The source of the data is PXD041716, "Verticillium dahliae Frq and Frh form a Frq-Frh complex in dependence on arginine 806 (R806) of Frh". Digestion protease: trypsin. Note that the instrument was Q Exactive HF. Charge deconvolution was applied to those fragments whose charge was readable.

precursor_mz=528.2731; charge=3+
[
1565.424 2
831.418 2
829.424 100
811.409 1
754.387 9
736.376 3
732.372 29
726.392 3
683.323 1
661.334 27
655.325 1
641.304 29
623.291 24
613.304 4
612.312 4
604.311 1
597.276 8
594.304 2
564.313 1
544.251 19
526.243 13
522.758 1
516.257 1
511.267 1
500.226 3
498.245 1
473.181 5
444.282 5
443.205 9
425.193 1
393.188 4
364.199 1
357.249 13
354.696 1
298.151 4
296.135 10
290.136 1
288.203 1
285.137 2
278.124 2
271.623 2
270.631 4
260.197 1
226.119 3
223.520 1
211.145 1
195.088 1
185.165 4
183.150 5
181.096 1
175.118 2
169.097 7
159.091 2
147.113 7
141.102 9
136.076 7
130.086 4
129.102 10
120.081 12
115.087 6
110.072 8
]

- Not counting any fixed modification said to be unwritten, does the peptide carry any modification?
  Yes, record carbamidomethylation on C11.

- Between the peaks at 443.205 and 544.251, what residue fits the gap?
  The residue matching the gap of 101.046 is threonine (T), residue mass 101.048.

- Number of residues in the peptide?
  The peptide has 15 residues.

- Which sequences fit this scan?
  TGHFTPIPAGC[+57.0215]SPLK
Assignment confidence: 0.99
Other possibilities: none

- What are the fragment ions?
  147.113 y1, 260.197 y2, 357.249 y3, 444.282 y4, 604.311 y5, 661.334 y6, 732.372 y7, 829.424 y8, 296.135 b3, 443.205 b4, 544.251 b5, 641.304 b6, 754.387 b7, 129.102 y1-H2O, 130.086 y1-NH3, 811.409 y8-H2O, 278.124 b3-H2O, 425.193 b4-H2O, 526.243 b5-H2O, 623.291 b6-H2O, 736.376 b7-H2O, 516.257 a5, 726.392 a7, 141.102 int. PA-CO, 169.097 int. PA, 183.150 int. PI-CO, 195.088 int. GH, 211.145 int. PI, 226.119 int. PAG, 285.137 int. HF, 473.181 int. PAGC[+57.0215]S, 110.072 Imm-H, 120.081 Imm-F

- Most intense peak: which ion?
  The peak at m/z 829.424 is the ion y8, which here means the last 8 residues (PAGCSPLK), charge 1+.

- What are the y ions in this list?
  y1, y2, y3, y4, y5, y6, y7 and y8.

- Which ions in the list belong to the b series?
  b3, b4, b5, b6 and b7.